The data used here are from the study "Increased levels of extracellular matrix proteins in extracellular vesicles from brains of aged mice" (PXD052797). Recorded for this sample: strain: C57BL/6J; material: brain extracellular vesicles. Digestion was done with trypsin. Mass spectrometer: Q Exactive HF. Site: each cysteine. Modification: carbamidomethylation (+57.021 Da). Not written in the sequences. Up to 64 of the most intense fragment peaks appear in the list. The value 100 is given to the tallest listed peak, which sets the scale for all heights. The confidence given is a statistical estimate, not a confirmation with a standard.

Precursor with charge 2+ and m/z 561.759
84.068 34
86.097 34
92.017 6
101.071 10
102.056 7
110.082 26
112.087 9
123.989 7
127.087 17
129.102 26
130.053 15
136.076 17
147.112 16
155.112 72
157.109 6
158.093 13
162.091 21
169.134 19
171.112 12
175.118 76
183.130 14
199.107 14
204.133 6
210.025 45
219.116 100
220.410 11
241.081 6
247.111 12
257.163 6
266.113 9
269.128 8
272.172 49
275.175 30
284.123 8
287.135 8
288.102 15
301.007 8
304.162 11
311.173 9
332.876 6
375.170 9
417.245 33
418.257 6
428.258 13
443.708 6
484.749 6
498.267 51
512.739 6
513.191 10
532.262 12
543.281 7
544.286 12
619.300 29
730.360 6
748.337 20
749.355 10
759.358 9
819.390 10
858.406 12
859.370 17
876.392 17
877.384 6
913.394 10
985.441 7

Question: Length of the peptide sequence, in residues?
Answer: Residue count: 9.

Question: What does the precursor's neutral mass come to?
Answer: The expression (m/z − 1.00728) × 2 evaluates to 1121.503 Da.

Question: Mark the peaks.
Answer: {"175.12": "y1+ +R", "304.16": "y2+ +E", "417.25": "y3+ +L", "619.30": "y5+ +SD", "748.34": "y6+ +E", "876.39": "y7+ +Q", "247.11": "b2+ +M(+15.99)V", "375.17": "b3+ +Q", "157.11": "y1-H2O+", "158.09": "y1-NH3+", "287.14": "y2-NH3+", "858.41": "y7-H2O+", "859.37": "y7-NH3+", "311.17": "b3-CH4SO+", "219.12": "a2+", "86.10": "Imm-L/I", "101.07": "Imm-Q", "102.06": "Imm-E", "112.09": "Imm-R-NH3"}

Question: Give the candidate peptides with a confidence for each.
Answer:
1. M(+15.99)VQESDLER, 99%

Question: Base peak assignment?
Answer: m/z 219.116 is assigned as a2+, that is, the first 2 residues (MV), charge 1+, minus CO.

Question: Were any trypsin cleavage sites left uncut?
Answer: There are none.